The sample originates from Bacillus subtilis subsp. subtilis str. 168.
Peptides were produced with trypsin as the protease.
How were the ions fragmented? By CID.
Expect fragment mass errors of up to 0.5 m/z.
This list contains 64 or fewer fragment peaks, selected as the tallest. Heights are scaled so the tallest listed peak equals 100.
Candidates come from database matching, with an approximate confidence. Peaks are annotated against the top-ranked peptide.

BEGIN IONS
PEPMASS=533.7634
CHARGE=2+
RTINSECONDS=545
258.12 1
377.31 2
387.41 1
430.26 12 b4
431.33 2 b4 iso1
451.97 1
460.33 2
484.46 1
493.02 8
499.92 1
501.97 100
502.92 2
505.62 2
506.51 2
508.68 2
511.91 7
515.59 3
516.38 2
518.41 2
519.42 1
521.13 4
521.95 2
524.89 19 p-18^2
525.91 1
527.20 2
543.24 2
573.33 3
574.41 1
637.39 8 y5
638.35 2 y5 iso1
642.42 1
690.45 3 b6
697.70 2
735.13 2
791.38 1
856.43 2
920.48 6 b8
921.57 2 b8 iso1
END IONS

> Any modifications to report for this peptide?
Modified: yes (oxidation on M6).

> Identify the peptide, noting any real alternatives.
RSADLM(ox)TEK [99%]

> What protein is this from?
Large ribosomal subunit protein uL23 (rplW, P42924), residues 16 to 24.

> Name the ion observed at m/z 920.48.
The m/z 920.48 peak is b8, meaning the first 8 residues (RSADLMTE), charge 1+.